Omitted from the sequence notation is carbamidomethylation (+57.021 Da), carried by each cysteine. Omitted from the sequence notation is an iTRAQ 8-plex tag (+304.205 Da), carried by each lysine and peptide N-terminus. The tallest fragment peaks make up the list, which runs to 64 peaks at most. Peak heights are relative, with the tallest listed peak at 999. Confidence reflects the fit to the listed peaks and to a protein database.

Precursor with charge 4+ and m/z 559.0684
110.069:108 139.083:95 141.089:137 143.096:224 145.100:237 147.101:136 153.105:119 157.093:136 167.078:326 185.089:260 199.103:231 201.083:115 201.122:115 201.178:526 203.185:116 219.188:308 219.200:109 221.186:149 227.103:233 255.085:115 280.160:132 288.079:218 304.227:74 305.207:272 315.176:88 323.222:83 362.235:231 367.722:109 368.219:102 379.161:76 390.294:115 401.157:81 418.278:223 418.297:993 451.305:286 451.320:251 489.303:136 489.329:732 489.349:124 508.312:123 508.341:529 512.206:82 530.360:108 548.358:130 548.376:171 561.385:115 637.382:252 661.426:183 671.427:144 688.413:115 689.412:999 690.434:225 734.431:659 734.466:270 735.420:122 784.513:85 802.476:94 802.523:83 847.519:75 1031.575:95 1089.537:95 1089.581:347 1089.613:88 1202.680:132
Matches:
1. LAAELGDDLPSLPEGK - 99%
Mods: only the fixed ones | Chemical formula: C85[13C]14H165N23[15N]2O32 | Monoisotopic mass: 2232.2463 Da | Bond coverage: 9 of 15 | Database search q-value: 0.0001 | Measured neutral mass: 2232.244 Da | Order not shown by the fragments: A3-E4, L5-D8, L9-S11
Peaks accounted for:
367.722: y4^2
418.297: b1
451.320: y1
489.329: b2
508.341: y2
637.382: y3
689.412: b4
734.431: y4
847.519: y5
1089.581: b8

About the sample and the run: The sample derives from Arachis hypogaea. Conditions of this sample: run type: fraction series; material: shell; extract: high-pH reversed-phase peptide fraction; itraq channels: mixed treatment conditions. Cleaved with trypsin. Measurements were performed with TripleTOF 5600 as the instrument.